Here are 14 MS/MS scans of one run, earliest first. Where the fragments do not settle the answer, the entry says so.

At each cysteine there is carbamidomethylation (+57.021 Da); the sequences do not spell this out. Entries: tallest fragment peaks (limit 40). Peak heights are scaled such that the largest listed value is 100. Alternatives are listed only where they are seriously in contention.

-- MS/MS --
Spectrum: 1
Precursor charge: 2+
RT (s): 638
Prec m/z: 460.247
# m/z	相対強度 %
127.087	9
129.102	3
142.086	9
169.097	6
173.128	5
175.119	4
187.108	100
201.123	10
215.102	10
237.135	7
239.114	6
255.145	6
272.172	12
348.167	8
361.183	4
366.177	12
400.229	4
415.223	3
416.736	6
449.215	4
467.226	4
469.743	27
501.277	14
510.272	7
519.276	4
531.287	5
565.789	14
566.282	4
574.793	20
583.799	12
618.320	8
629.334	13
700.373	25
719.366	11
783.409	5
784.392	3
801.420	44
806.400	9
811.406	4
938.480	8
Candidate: LSTSAVGER, 0.90
Peaks accounted for: 175.119 y(1); 361.183 y(3); 531.287 y(5); 618.320 y(6); 719.366 y(7); 806.400 y(8); 201.123 b(2); 173.128 a(2)

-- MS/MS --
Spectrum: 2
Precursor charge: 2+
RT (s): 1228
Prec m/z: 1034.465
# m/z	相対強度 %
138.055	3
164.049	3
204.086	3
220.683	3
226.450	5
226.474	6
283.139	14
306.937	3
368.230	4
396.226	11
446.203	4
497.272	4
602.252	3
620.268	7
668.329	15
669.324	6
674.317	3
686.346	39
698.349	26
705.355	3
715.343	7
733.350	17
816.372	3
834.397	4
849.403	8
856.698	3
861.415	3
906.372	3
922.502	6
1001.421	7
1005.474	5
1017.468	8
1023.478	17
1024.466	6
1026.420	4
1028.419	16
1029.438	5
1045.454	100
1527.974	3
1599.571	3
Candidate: no reliable match

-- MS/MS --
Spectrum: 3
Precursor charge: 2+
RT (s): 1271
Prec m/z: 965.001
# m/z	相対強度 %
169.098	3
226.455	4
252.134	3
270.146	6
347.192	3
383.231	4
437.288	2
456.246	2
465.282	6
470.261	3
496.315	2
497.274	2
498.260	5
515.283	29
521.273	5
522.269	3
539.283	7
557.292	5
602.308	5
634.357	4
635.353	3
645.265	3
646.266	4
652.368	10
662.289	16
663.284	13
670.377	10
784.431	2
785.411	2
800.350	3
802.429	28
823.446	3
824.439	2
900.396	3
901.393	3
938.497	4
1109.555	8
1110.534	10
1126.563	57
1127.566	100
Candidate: no peptide assigned

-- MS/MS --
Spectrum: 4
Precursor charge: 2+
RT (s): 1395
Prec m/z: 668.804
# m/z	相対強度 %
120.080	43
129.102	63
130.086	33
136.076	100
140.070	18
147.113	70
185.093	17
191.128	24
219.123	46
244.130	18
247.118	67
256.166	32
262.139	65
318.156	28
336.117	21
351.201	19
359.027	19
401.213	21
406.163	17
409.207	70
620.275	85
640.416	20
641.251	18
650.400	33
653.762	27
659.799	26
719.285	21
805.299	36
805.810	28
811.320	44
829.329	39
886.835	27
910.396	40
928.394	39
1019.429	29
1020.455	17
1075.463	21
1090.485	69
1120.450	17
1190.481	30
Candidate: unknown

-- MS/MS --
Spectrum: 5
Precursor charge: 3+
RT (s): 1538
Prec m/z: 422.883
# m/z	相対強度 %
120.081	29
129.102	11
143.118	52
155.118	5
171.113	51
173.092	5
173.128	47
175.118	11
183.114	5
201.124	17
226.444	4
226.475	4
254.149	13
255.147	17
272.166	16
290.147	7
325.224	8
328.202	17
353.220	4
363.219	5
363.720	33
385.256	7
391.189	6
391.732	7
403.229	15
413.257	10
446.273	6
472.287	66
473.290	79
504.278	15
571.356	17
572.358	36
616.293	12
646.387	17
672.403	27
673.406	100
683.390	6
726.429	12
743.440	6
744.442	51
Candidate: KLSDGDFTLDR, 0.90
Peaks accounted for: 175.118 y(1); 290.147 y(2); 403.229 y(3); 504.278 y(4); 616.293 b(6); 120.081 imm. F

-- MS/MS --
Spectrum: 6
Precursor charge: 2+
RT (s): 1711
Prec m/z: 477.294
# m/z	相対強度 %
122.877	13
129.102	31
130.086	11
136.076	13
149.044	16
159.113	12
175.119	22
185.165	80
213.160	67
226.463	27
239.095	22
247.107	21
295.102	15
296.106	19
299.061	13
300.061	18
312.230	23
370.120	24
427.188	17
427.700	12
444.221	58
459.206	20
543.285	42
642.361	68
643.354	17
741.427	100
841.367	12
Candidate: VIVVVPGDR, 0.90
Peaks accounted for: 175.119 y(1); 444.221 y(4); 543.285 y(5); 642.361 y(6); 741.427 y(7); 213.160 b(2); 312.230 b(3); 185.165 a(2)

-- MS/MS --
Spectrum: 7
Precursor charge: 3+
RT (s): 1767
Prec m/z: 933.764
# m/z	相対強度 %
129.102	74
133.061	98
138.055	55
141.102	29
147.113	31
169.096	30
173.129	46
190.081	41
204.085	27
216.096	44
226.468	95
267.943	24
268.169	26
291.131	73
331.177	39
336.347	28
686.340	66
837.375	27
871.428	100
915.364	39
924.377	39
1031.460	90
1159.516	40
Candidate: unassigned

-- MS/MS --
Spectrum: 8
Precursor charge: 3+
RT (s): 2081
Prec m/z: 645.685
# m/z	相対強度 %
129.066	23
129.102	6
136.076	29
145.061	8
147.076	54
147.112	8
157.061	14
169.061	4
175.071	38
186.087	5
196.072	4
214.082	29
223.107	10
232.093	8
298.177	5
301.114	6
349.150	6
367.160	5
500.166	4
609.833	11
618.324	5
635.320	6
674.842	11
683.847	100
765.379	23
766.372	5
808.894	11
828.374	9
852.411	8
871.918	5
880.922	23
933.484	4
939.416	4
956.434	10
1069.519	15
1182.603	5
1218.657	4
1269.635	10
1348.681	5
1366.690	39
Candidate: GQATFIVPPGTHGLVQGQK, 0.60
Peaks accounted for: 147.112 y(1); 1218.657 y(12); 609.833 y(12)(2+); 186.087 b(2); 618.324 b(6); 129.102 y(1)-H2O; 169.061 b(2)-NH3

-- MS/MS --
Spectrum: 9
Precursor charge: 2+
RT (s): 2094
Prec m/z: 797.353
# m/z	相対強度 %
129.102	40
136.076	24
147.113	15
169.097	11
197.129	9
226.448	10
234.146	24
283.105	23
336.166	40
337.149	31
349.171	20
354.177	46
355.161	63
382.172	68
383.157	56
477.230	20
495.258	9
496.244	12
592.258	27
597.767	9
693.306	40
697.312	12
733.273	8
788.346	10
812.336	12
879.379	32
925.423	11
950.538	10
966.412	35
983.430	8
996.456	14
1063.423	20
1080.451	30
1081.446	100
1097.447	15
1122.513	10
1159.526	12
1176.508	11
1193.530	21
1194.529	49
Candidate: AAYEYALDYACQR, 0.90
Peaks accounted for: 697.312 y(5); 812.336 y(6); 925.423 y(7); 996.456 y(8); 1159.526 y(9); 788.346 parent-H2O(2+); 136.076 imm. Y

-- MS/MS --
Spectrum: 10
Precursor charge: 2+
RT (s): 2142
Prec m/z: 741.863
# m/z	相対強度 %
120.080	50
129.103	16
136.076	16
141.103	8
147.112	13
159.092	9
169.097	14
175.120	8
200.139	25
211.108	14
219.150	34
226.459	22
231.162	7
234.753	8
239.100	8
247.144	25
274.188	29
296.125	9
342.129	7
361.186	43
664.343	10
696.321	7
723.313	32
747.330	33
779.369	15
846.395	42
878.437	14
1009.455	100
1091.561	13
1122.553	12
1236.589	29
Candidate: FVNIYVNDEDVR, 0.99
Peaks accounted for: 175.120 y(1); 274.188 y(2); 747.330 y(6); 846.395 y(7); 1009.455 y(8); 1122.553 y(9); 1236.589 y(10); 247.144 b(2); 361.186 b(3); 219.150 a(2); 120.080 imm. F; 136.076 imm. Y

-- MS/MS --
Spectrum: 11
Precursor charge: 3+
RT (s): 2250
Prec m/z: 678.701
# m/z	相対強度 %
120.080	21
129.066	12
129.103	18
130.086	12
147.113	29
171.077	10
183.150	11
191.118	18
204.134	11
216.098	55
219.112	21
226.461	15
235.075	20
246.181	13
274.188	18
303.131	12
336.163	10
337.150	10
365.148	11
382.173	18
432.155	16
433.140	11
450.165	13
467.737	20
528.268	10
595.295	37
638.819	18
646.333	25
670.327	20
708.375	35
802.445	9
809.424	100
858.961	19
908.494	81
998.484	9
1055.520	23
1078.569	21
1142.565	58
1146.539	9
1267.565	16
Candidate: AFVNALTLHSHVANIGDVR, 0.60
Peaks accounted for: 274.188 y(2); 858.961 y(16)(2+); 908.494 y(17)(2+); 219.112 b(2); 191.118 a(2); 120.080 imm. F

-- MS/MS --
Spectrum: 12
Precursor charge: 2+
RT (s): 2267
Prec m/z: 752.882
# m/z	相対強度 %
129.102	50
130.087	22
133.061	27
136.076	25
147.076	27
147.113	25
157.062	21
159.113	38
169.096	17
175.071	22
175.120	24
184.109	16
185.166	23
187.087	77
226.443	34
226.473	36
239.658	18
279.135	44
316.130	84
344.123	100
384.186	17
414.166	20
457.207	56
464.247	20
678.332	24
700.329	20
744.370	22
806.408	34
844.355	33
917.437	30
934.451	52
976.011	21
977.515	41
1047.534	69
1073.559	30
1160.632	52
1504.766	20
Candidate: no confident match

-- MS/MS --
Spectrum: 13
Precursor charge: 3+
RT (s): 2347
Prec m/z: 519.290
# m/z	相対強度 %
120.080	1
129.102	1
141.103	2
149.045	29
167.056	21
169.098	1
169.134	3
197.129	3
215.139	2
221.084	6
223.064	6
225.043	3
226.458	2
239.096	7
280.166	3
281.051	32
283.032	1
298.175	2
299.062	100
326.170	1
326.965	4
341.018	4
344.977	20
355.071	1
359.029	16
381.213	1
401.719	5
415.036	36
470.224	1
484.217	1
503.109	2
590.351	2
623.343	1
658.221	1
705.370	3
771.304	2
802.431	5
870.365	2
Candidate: EITPVTLPDGTVVSK, 0.60
Peaks accounted for: 590.351 y(6); 705.370 y(7); 802.431 y(8); 401.719 y(8)(2+); 129.102 y(1)-H2O; 326.170 b(3)-H2O; 623.343 b(6)-H2O; 215.139 a(2)

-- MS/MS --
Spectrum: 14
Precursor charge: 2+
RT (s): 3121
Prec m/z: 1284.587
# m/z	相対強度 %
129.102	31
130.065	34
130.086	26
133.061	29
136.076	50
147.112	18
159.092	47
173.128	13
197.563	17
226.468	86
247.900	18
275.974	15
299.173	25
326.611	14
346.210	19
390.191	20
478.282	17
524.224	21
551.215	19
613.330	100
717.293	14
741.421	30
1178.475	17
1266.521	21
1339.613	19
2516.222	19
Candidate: no peptide assigned

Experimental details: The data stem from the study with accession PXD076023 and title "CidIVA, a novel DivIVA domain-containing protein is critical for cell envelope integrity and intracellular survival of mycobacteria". Peptides were generated by digestion with trypsin. Instrument: orbitrap (fragmentation by HCD).